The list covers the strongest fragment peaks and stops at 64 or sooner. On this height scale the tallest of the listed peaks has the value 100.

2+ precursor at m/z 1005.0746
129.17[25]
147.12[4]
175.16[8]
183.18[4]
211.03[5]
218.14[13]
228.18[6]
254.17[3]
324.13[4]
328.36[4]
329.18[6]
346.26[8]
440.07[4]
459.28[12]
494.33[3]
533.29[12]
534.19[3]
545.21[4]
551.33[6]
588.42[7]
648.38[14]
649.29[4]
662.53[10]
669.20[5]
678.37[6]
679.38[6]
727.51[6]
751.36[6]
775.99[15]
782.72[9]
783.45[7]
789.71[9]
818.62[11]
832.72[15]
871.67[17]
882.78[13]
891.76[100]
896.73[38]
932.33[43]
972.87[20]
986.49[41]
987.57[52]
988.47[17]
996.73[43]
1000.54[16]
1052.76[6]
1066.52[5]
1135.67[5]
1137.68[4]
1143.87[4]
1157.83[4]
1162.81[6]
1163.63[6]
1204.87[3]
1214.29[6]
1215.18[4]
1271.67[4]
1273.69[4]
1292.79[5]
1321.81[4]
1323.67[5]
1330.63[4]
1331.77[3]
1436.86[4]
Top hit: VKPLLQVTRQEEELQAK (99%)
Molecular formula: C88H153N25O28
Monoisotopic mass: 2008.1317 Da
Precursor error: +1.5 ppm
Intensity explained: 47%
Bond coverage: 10 of 16
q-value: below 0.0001
Source protein: Myosin-10 (Myh10, Q61879)
Organism: Mus musculus
Order not shown by the fragments: V1-K2, P3-L5, V7-Q10
Explained peaks: y1-H2O at 129.17, y1 at 147.12, b2-NH3 at 211.03, y2 at 218.14, b2 at 228.18, y3-NH3 at 329.18, y3 at 346.26, y4 at 459.28, b5-H2O at 533.29, b5-H2O isotope at 534.19, b5 at 551.33, y5 at 588.42, b6-NH3 at 662.53, b13 2+ at 775.99, b14 2+ at 832.72, y15 2+ at 891.76, b15 2+ at 896.73, b16 2+ at 932.33, a10 at 1135.67, b10 at 1163.63, b11 at 1292.79, y11 at 1330.63, y11 isotope at 1331.77

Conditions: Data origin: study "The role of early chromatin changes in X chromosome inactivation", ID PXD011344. Sample origin: Mus musculus. The sample: strain: TX1072 female embryonic stem cell line or derived clone; material: embryonic stem cell nuclear extract; extract: anti-FLAG immunoprecipitation, on-bead digest. Proteins were digested with trypsin. Measured on Orbitrap Fusion (HCD). Fragment m/z values are accurate only to about 0.5.